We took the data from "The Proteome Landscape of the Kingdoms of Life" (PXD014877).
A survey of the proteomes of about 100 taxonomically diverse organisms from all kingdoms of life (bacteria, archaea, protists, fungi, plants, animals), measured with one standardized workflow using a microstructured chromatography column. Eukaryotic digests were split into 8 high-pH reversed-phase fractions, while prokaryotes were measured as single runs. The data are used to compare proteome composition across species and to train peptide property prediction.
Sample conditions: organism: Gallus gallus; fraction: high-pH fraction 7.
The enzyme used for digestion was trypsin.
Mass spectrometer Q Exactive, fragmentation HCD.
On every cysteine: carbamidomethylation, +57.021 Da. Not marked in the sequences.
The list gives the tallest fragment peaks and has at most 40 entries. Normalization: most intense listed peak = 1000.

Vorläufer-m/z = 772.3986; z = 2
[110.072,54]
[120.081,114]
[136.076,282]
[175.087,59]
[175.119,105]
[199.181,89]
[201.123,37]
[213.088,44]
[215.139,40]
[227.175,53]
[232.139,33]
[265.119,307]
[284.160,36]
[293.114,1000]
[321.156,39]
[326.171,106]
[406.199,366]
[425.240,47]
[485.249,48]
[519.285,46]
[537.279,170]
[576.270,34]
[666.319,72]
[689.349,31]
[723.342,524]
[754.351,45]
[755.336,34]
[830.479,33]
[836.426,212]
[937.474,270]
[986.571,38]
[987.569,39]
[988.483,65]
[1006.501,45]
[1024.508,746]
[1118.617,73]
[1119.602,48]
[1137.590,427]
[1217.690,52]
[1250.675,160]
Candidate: YEILSTLGEGTFGR isolated at M+1, 90%
Calculated mass: 1541.7726 Da
Bonds covered: 10 of 13
Residues whose order the peaks leave open: Y1-E2, G10-F12
Fragment matches: 120.081 (F immonium), 136.076 (Y immonium), 175.119 (y1), 199.181 (internal-IL-CO), 201.123 (internal-LS), 215.139 (internal-TL), 227.175 (internal-IL), 232.139 (y2), 265.119 (a2), 293.114 (b2), 406.199 (b3), 519.285 (b4), 537.279 (y5), 666.319 (y6), 689.349 (b6-H2O), 723.342 (y7), 836.426 (y8), 937.474 (y9), 1006.501 (b9), 1024.508 (y10), 1137.590 (y11), 1250.675 (y12)